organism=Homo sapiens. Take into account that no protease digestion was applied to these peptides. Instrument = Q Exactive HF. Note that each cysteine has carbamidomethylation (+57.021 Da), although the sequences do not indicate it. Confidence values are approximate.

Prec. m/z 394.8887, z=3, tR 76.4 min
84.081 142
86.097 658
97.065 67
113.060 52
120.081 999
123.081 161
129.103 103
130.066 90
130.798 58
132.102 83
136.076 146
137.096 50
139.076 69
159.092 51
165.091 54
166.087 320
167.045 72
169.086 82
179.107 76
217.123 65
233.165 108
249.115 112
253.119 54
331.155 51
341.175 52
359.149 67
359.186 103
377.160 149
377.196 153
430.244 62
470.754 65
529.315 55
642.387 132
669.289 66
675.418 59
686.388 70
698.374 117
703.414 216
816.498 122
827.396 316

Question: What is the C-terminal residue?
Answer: Phenylalanine, symbol F.

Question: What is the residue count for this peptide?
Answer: The peptide is 10 residues long.

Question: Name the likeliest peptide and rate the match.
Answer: KKIADFLNSF, probability 99%

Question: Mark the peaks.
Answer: 84.081 -> imm. K-NH3; 86.097 -> imm. L/I; 120.081 -> imm. F; 129.103 -> b2++; 166.087 -> y1+; 253.119 -> y2+; 675.418 -> a6+; 686.388 -> b6-NH3+; 703.414 -> b6+; 816.498 -> b7+

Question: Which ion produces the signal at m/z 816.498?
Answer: It is b7+ at m/z 816.498: the first 7 residues (KKIADFL), charge 1+.

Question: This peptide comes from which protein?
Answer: Protein BRICK1 (BRK1, Q8WUW1), residues 30 to 39.